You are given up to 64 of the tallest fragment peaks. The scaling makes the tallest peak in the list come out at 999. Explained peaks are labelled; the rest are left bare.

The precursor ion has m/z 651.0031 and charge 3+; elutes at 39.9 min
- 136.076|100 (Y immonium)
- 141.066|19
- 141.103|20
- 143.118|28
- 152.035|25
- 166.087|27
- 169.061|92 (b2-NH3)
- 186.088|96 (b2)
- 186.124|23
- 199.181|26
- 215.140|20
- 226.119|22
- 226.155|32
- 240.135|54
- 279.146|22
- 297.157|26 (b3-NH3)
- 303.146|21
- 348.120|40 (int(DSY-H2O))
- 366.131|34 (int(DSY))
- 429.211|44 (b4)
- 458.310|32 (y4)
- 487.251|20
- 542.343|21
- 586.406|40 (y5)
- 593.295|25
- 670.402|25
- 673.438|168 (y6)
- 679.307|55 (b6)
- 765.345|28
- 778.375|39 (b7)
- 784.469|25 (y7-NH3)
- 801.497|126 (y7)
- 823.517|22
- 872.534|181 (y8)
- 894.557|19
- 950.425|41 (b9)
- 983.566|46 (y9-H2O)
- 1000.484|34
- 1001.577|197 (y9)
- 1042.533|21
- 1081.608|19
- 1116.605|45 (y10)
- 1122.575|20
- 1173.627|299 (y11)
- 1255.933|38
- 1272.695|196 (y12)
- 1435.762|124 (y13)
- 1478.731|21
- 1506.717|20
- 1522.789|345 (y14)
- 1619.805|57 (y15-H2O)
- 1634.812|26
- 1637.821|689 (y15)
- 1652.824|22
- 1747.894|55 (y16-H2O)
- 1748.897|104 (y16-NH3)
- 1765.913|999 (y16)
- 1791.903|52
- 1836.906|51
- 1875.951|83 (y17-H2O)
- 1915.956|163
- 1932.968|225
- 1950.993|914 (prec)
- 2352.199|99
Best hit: GQKDSYVGDEAQSKRGIL, firm
Modified residues: none
Calculated mass: 1949.9807 Da
Precursor mass error: +3.5 ppm
Cleavages seen: 13 of 17
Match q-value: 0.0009
Residues whose order the peaks leave open: G1-Q2, R15-L18

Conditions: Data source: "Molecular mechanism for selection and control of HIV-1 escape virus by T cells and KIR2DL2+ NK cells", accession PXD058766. Species in the dataset: Homo sapiens and Human immunodeficiency virus 1. The study examines how HLA-C*12:02-restricted CD8+ T cells select an HIV-1 Pol escape mutant (PolV472A) and how KIR2DL2+ NK cells recognise cells infected with it. HLA class I immunopeptidomes were profiled from CD4.221-C*12:02 cells infected with wild-type NL4-3 or the PolV472A mutant virus, each sample split into odd and even HPLC fraction pools. HLA class I-peptide complexes immunoprecipitated with W6/32 from infected cells, acid-eluted, RP-HPLC pre-fractionated into odd/even pools; nanoLC C18 60 min gradient, Q Exactive HF-X DDA, HCD. The sample: strain: CD4.221-C*12:02; material: B lymphoblastoid cells; treatment: HIV-1 NL4-3 PolV472A infection; genotype: virus Pol V472A mutant; time: 3 days post infection; extract: HLA class I peptides (W6/32 immunoprecipitation); fraction: even fraction pool. Digestion enzyme: none used.